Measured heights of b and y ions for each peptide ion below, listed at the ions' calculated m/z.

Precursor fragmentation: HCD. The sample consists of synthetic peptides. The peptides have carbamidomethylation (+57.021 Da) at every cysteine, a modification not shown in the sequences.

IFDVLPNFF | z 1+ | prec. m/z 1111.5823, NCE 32
166.086 4 y1
261.160 15 b2
313.155 18 y2
376.187 93 b3
427.198 9 y3
475.255 36 b4
524.250 100 y4
588.339 4 b5
637.334 13 y5

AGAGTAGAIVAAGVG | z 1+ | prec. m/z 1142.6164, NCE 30
200.103 8 b3
257.124 6 b4
303.166 5 y4
358.172 29 b5
374.203 5 y5
429.209 26 b6
486.231 21 b7
557.268 100 b8
670.352 82 b9
769.420 48 b10
840.457 27 b11
911.495 15 b12
968.516 16 b13

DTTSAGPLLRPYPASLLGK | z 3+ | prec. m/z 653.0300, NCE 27
147.113 3 y1
204.134 10 y2
217.082 23 b2
317.218 5 y3
318.130 2 b3
405.162 2 b4
430.302 1 y4
476.199 2 b5
533.220 1 b6
551.324 3 y10²⁺
607.866 3 y11²⁺
685.424 3 y7
712.935 33 y13²⁺
741.446 100 y14²⁺
776.964 70 y15²⁺
820.480 85 y16²⁺
871.004 69 y17²⁺
945.540 4 y9

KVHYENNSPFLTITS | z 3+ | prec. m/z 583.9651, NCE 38
106.050 36 y1
207.098 100 y2
228.171 4 b2
329.171 2 b5²⁺
365.230 18 b3
386.193 3 b6²⁺
443.214 9 b7²⁺
486.730 36 b8²⁺
528.293 9 b4
535.257 36 b9²⁺
608.791 24 b10²⁺
657.336 8 b5
665.333 6 b11²⁺
715.857 3 b12²⁺
771.378 6 b6
772.399 2 b13²⁺
885.421 9 b7
972.453 27 b8
1069.506 1 b9
1216.575 12 b10
1329.659 1 b11

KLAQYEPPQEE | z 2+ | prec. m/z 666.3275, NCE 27
148.060 14 y1
242.186 3 b2
277.103 13 y2
313.223 5 b3
367.198 3 b6²⁺
405.162 2 y3
415.724 8 b7²⁺
441.282 5 b4
464.250 5 b8²⁺
502.214 12 y4
528.280 7 b9²⁺
592.801 16 b10²⁺
599.267 100 y5
604.345 12 b5
728.310 3 y6
733.388 86 b6
830.441 16 b7
927.493 5 b8
1019.432 1 y8
1055.552 35 b9
1184.595 4 b10

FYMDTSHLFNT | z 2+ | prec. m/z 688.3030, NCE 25
120.066 12 y1
234.108 20 y2
311.139 71 b2
442.180 5 b3
533.237 3 y9²⁺
557.206 9 b4
614.769 5 y10²⁺
628.774 10 b10²⁺
718.352 6 y6
819.400 12 y7
882.345 6 b7
934.427 36 y8
995.429 19 b8
1065.467 100 y9
1142.498 34 b9
1228.530 14 y10
1256.541 6 b10

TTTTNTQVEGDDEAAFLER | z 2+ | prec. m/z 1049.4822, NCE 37
175.119 95 y1
203.103 40 b2
304.162 30 y2
417.246 33 y3
564.314 45 y4
635.351 33 y5
706.388 47 y6
835.431 79 y7
950.458 70 y8
1065.485 13 y9
1122.506 99 y10
1251.549 100 y11
1350.617 67 y12
1478.676 13 y13
1579.724 17 y14

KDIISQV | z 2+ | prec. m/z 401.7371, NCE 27
118.086 80 y1
235.652 3 b4²⁺
244.129 44 b2
246.145 7 y2
279.168 5 b5²⁺
333.177 8 y3
357.213 72 b3
470.297 100 b4
557.329 42 b5
685.388 41 b6

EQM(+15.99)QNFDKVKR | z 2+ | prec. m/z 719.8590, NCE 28
175.119 100 y1
258.108 29 b2
303.214 44 y2
402.282 32 y3
405.144 12 b3
517.791 9 y8²⁺
530.377 97 y4
591.308 91 y9²⁺
645.404 32 y5
655.338 26 y10²⁺
792.473 29 y6
906.516 59 y7
909.341 15 b7
1034.574 41 y8
1136.504 18 b9
1181.609 35 y9
1264.599 26 b10

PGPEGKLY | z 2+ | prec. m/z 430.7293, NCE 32
155.081 100 b2
182.081 84 y1
252.134 4 b3
283.650 2 b6²⁺
295.165 28 y2
340.192 17 b7²⁺
353.692 79 y6²⁺
381.177 37 b4
382.203 5 y7²⁺
423.260 12 y3
438.198 13 b5
480.282 35 y4
566.293 69 b6
609.324 19 y5
679.377 8 b7
706.377 33 y6
763.398 60 y7

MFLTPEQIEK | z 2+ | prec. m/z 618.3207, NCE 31
147.113 7 y1
276.155 3 y2
279.116 71 b2
372.200 17 y6²⁺
389.239 5 y3
392.200 17 b3
422.724 3 y7²⁺
493.248 7 b4
517.298 10 y4
646.341 4 y5
743.393 100 y6
844.441 57 y7
957.525 56 y8
1104.594 12 y9

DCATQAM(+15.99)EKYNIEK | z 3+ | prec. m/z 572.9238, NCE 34
147.113 100 y1
276.065 84 b2
276.155 45 y2
347.102 12 b3
389.239 12 y3
397.724 3 y6²⁺
448.150 1 b4
462.245 2 y7²⁺
503.282 14 y4
535.763 8 y8²⁺
571.282 30 y9²⁺
635.311 14 y10²⁺
666.346 19 y5
685.835 38 y11²⁺
721.353 40 y12²⁺
794.441 9 y6
923.483 9 y7
1070.519 6 y8
1141.556 9 y9